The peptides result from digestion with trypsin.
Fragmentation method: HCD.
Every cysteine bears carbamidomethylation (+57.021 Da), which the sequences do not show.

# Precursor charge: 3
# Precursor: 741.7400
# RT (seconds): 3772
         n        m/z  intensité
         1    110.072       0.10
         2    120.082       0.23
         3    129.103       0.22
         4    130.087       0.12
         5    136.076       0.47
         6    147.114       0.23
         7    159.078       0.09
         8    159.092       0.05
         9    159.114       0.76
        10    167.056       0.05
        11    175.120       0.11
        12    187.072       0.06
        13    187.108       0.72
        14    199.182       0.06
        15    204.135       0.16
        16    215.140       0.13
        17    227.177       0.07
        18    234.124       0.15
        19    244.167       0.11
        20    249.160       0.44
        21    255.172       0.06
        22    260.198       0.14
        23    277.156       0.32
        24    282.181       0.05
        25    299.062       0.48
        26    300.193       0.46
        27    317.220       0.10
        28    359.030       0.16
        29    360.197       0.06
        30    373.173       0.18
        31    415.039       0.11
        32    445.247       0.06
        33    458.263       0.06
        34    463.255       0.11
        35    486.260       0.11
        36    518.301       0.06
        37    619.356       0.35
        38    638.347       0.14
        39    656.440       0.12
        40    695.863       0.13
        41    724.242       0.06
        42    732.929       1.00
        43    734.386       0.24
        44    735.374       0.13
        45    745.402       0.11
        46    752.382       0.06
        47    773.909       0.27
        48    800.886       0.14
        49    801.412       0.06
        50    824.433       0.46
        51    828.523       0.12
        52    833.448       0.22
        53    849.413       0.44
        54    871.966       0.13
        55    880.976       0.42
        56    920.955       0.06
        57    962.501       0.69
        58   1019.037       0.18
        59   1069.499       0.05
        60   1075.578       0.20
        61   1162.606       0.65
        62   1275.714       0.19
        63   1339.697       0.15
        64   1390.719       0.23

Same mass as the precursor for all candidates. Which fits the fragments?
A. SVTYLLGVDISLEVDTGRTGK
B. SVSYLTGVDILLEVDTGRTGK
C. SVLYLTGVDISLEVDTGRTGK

Option C. Count the b and y ions that match: 17 for A, 11 for B and 20 for C.

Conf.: 99%
Explained peaks: 129.103 (y1-H2O), 130.087 (y1-NH3), 136.076 (Imm-Y), 147.114 (y1), 159.078 (int(TG)), 159.114 (a2), 187.108 (b2), 204.135 (y2), 215.140 (int(LT)), 249.160 (int(LY-CO)), 277.156 (int(LY)), 282.181 (b3-H2O), 300.193 (b3), 373.173 (int(TGVD)), 445.247 (b4-H2O), 463.255 (b4), 518.301 (y5), 619.356 (y6), 638.347 (y12++), 695.863 (y13++), 734.386 (y7), 745.402 (y14++), 773.909 (y15++), 824.433 (y16++), 833.448 (y8), 871.966 (y17-H2O++), 880.976 (y17++), 962.501 (y9), 1019.037 (y19++), 1075.578 (y10), 1162.606 (y11), 1275.714 (y12)